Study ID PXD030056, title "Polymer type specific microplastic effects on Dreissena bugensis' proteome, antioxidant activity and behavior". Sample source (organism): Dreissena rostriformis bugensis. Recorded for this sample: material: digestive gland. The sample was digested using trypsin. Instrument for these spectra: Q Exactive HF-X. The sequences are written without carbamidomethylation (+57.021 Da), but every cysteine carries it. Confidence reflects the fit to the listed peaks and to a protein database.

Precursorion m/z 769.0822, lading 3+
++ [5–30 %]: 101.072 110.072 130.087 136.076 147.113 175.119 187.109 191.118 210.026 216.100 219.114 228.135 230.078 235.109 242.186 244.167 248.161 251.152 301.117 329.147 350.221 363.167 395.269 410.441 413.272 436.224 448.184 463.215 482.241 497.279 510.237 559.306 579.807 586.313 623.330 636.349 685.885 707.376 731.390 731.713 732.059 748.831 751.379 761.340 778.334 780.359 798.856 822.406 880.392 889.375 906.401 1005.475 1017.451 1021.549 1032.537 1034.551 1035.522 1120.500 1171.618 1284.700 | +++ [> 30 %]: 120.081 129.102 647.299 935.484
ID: IKADKDNHVLHVIDTGIGMTK, secure
Monoisotopic mass: 2304.2260 Da
Precursor error: -0.5 ppm
Bonds covered: 11 of 20
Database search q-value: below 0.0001
Protein: Histidine kinase/HSP90-like ATPase domain-containing protein (DPMN_005153, A0A9D4MS56)
Location: 136-156
Interpreted peaks:
147.113,y1
248.161,y2
436.224,y4
707.376,y7
822.406,y8
935.484,y9
1034.551,y10
1171.618,y11
586.313,y11^2
1284.700,y12
1032.537,y19^2
731.390,y20^3
242.186,b2
1021.549,b9
636.349,b11^2
685.885,b12^2
129.102,y1-H2O
130.087,y1-NH3
559.306,b10-NH3^2
228.135,internal-GIG
350.221,internal-HVL
110.072,imm. H